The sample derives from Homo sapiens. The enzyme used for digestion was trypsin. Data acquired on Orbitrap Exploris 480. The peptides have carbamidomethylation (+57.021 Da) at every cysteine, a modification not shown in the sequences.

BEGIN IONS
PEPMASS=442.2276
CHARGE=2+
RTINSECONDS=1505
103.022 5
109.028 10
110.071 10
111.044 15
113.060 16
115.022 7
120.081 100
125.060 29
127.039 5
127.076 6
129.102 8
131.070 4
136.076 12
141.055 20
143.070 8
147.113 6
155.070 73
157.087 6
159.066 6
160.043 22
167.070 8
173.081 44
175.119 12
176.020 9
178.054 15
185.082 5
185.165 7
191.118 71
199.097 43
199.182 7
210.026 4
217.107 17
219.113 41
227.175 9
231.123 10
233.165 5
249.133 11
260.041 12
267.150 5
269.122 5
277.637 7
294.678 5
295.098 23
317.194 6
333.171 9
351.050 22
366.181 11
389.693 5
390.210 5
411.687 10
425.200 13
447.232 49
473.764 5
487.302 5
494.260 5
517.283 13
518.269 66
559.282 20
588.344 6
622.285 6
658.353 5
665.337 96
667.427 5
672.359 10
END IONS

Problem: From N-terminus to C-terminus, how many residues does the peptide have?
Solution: It contains 8 residues.

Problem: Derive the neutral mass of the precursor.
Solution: Neutral mass: 882.441 Da; formula: (m/z − 1.00728) × 2.

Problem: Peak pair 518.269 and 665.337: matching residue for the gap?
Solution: The difference is 147.068, which corresponds to phenylalanine (F), residue mass 147.068.

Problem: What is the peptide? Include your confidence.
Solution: AFFAGSQR
Estimated probability: 0.99
Close rivals: none in contention

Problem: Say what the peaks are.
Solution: [(120.081, "imm. F"), (665.337, "y6"), (191.118, "a2"), (518.269, "y5"), (447.232, "y4"), (219.113, "b2"), (175.119, "y1"), (366.181, "b3"), (333.171, "y6²⁺"), (390.210, "y3")]